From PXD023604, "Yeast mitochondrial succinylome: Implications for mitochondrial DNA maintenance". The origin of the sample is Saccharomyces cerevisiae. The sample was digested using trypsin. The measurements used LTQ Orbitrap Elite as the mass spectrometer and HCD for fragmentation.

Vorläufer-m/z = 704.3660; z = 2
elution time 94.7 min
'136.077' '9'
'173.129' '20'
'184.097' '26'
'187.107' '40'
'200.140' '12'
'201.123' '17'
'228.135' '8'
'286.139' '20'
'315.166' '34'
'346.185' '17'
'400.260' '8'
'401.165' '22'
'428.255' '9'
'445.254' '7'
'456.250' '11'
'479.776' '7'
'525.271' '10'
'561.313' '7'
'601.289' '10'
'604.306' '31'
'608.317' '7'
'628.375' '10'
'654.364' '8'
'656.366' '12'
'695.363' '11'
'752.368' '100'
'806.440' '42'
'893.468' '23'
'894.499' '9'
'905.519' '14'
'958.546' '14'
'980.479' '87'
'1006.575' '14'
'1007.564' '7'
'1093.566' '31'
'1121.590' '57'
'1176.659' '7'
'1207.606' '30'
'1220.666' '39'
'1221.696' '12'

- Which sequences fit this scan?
  SINIK(+100.02)GSYVGNR
Confidence: 0.99
Other possibilities: nothing close

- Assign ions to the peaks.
  136.077,Y immonium
173.129,a2
200.140,int(IN-CO)
201.123,b2
228.135,int(IN)
286.139,int(K(+100.02)G)
315.166,b3
346.185,y3
428.255,b4
445.254,y4
604.306,y10^2
608.317,y5
656.366,b5
695.363,parent-H2O^2
752.368,y7
980.479,y8
1093.566,y9
1207.606,y10

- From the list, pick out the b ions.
  b2, b3, b4 and b5.

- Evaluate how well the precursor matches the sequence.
  Using the theoretical m/z of 704.3650, one obtains an error of +1.5 ppm.

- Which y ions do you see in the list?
  y3, y4, y5, y7, y8, y9 and y10.

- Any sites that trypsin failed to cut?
  No missed sites.